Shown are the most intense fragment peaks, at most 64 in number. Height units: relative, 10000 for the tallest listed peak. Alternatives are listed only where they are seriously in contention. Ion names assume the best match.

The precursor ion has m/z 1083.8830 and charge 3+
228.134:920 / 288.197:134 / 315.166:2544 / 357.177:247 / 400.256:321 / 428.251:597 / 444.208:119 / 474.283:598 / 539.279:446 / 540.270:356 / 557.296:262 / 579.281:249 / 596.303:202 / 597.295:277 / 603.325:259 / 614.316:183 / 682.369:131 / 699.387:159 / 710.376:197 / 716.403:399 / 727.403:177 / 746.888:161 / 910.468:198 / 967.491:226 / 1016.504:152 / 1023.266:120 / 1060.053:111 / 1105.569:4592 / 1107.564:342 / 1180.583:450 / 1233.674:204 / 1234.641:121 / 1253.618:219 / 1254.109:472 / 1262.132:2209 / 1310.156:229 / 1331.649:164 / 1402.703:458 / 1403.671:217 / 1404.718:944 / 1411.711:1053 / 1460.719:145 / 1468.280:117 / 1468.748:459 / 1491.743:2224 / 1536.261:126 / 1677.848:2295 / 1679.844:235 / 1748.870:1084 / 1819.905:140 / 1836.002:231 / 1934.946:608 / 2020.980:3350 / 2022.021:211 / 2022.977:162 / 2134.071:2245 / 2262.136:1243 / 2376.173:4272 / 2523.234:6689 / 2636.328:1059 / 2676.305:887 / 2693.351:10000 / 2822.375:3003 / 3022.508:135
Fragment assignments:
| m/z | ion |
|---|---|
| 228.134 | int. LN |
| 288.197 | y2 |
| 315.166 | b3 |
| 357.177 | int. NLE |
| 400.256 | a4 |
| 428.251 | b4 |
| 474.283 | y3 |
| 539.279 | b5-H2O |
| 540.270 | b5-NH3 |
| 557.296 | b5 |
| 596.303 | b6-H2O |
| 597.295 | b6-NH3 |
| 603.325 | y4 |
| 614.316 | b6 |
| 699.387 | y5-NH3 |
| 710.376 | b7-NH3 |
| 716.403 | y5 |
| 727.403 | b7 |
| 910.468 | y15²⁺ |
| 967.491 | y16²⁺ |
| 1105.569 | y8 |
| 1233.674 | y9 |
| 1253.618 | y21-NH3²⁺ |
| 1254.109 | y21-NH3²⁺ M+1 |
| 1262.132 | y21²⁺ |
| 1310.156 | y22-NH3²⁺ |
| 1402.703 | y24-H2O²⁺ |
| 1404.718 | y11 |
| 1411.711 | y24²⁺ |
| 1468.280 | y25²⁺ |
| 1491.743 | y12 |
| 1677.848 | y13 |
| 1748.870 | y14 |
| 1819.905 | y15 |
| 2020.980 | y17 |
| 2134.071 | y18 |
| 2262.136 | y19 |
| 2376.173 | y20 |
| 2523.234 | y21 |
| 2636.328 | y22 |
| 2676.305 | y23-NH3 |
| 2693.351 | y23 |
| 2822.375 | y24 |
Candidate peptides:
* SLNLEGIFNQLSNAAWSGNKPYELEWLR (99%)
Elemental formula: C148H221N39O44 | Theoretical neutral mass: 3248.6255 Da | Error: +0.5 ppm | Explained intensity: 93% | Bonds covered: 21 of 27 | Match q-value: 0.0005 | Precursor neutral mass: 3248.627 Da | Order not fixed by the main ion series: S1-N3, G18-N19, P21-E23, L27-R28

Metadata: Conditions of this sample: organism: Helicobacter pylori. Digestion of the proteins employed trypsin.